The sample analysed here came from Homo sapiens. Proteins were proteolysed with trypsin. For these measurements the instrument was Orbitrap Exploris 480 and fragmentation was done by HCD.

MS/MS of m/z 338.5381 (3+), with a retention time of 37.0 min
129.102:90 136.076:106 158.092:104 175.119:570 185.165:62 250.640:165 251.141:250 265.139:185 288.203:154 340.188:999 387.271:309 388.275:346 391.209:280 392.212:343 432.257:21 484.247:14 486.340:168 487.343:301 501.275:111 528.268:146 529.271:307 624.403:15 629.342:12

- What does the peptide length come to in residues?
  8 residues.

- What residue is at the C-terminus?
  Arginine (R).

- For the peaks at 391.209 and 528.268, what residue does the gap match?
  Spacing 137.059 -> histidine (H), residue mass 137.059.

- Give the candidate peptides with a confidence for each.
  RYAHVVLR (very high, 99%)

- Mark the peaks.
  * 175.119 = y(1)+
* 387.271 = y(3)+
* 391.209 = b(3)+
* 486.340 = y(4)+
* 288.203 = y(2)+
* 528.268 = b(4)+
* 136.076 = imm(Y)
* 158.092 = y(1)-NH3+

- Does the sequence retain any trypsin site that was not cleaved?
  1, located after R1.

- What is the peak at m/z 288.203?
  At m/z 288.203 the ion is y(2)+, which denotes the last 2 residues (LR), charge 1+.

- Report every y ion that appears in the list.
  y1, y2, y3 and y4.

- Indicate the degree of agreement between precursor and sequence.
  Against the calculated m/z of 338.5383, the error is -0.6 ppm.